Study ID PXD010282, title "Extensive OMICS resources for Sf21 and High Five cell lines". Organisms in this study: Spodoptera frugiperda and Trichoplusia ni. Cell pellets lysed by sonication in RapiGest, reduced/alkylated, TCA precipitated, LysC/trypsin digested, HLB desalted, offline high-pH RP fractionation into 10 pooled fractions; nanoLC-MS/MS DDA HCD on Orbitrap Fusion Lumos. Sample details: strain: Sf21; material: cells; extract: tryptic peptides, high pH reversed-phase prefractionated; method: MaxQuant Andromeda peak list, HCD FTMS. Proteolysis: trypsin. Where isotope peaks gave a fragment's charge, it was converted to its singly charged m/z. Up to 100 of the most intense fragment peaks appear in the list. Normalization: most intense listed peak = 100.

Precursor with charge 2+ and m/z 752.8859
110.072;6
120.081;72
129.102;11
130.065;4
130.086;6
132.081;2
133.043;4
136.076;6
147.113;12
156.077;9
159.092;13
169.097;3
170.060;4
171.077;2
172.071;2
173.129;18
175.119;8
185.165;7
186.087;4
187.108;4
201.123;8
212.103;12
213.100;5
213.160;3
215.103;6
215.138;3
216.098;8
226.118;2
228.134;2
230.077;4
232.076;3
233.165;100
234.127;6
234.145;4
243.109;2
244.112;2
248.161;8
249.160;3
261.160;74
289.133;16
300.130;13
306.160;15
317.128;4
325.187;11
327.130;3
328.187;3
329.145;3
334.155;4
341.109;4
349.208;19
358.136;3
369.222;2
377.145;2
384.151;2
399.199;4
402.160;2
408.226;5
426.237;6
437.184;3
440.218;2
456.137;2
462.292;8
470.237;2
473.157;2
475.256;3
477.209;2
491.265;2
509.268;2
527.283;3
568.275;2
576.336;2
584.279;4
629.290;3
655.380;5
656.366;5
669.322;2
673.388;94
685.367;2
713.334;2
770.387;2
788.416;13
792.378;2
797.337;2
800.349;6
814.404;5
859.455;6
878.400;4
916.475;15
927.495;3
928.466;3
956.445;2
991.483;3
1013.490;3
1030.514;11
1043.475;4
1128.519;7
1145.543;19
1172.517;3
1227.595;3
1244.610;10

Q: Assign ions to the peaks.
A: {"147.113": "y1 +K", "248.161": "y2 +T", "349.208": "y3 +T", "462.292": "y4 +L", "576.336": "y5 +N", "673.388": "y6 +P", "788.416": "y7 +D", "859.455": "y8 +A", "916.475": "y9 +G", "1030.514": "y10 +N", "1145.543": "y11 +D", "1244.610": "y12 +V", "261.160": "b2 +FL", "475.256": "b4 +VD", "1043.475": "b10", "129.102": "y1-H2O", "130.086": "y1-NH3", "655.380": "y6-H2O", "656.366": "y6-NH3", "1013.490": "y10-NH3", "1128.519": "y11-NH3", "1227.595": "y12-NH3", "629.290": "b6-NH3", "233.165": "a2", "172.071": "internal NG", "185.165": "internal LV-CO", "187.108": "internal VD-CO", "212.103": "internal PN", "213.160": "internal LV", "215.103": "internal VD", "215.138": "internal LT", "228.134": "internal NL", "230.077": "internal DN", "243.109": "internal NGA", "325.187": "internal PNL", "327.130": "internal DPN", "328.187": "internal LVD", "329.145": "internal VDN", "358.136": "internal DNGA", "426.237": "internal PNLT", "527.283": "internal PNLTT", "120.081": "immonium F"}

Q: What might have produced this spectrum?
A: FLVDNGADPNLTTK (99%)

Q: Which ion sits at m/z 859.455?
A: At m/z 859.455: y8, corresponding to the last 8 residues (ADPNLTTK), charge 1+.

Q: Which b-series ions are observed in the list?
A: b2, b4 and b10.

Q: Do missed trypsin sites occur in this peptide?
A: Missed cleavages: none.

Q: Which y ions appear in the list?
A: y1, y2, y3, y4, y5, y6, y7, y8, y9, y10, y11 and y12.